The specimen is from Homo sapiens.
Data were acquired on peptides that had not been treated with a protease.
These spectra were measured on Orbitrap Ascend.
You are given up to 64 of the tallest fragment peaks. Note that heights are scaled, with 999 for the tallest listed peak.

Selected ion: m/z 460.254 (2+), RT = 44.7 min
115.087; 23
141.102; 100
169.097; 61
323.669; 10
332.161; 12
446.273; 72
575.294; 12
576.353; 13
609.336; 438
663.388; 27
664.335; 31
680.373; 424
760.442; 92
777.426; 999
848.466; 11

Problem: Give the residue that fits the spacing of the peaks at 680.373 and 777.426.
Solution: The spacing of 97.053 matches proline (P), whose residue mass is 97.053.

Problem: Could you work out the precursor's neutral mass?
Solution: M = (m/z − 1.00728) × 2 = 918.493 Da.

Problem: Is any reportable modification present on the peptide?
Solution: The answer is no.

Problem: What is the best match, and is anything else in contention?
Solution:
#1 AAPAYSRAL - 0.99

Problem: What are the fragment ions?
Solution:
mz,ion
115.087,a2
141.102,internal AP-CO
169.097,internal AP
332.161,internal PAY
446.273,y4
575.294,internal PAYSR
609.336,y5
680.373,y6
777.426,y7
848.466,y8

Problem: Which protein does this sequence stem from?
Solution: Heat shock protein beta-1 (HSPB1, P04792), residues 69 to 77.

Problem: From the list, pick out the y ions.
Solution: y4, y5, y6, y7 and y8.